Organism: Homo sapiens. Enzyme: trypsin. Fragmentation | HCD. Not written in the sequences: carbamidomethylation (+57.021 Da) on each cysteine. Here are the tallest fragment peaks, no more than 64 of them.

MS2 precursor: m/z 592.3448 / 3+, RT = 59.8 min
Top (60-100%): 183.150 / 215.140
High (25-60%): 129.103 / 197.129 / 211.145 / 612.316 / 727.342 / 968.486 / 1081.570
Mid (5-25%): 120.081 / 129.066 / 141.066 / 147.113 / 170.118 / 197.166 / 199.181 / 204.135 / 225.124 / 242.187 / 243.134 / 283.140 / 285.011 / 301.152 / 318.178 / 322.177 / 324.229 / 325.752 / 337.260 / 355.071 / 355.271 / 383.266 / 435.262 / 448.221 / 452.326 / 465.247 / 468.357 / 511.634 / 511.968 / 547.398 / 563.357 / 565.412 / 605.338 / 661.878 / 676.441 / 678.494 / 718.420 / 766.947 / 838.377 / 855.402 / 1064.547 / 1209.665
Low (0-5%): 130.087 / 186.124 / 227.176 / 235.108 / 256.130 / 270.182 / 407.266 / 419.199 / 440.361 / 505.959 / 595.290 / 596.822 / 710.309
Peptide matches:
1) IPKVQKLLQDFFNGK - very high, 99%
PTMs: none
Theoretical neutral mass: 1774.0141 Da
Precursor mass error: -0.9 ppm
Share of listed intensity explained: 54%
Source protein: Heat shock 70 kDa protein 6 (HSPA6, P17066)
Position in protein: 345-359
Precursor neutral mass: 1774.013 Da
Order taken from the database: I1-P2, K3-Q5
Assigned peaks: {"F immonium": 120.08, "y1-H2O": 129.10, "y1-NH3": 130.09, "y1": 147.11, "a2": 183.15, "y2-H2O": 186.12, "internal LL-CO": 199.18, "y2": 204.14, "b2": 211.15, "internal LL": 227.18, "internal KL": 242.19, "y3-NH3": 301.15, "y3": 318.18, "internal KLL": 355.27, "y7-H2O^2": 419.20, "y4-NH3": 448.22, "y4": 465.25, "y5-NH3": 595.29, "y10-NH3^2": 596.82, "y10^2": 605.34, "y5": 612.32, "y6-NH3": 710.31, "y6": 727.34, "y7-NH3": 838.38, "y7": 855.40, "y8": 968.49, "y9-NH3": 1064.55, "y9": 1081.57, "y10": 1209.67}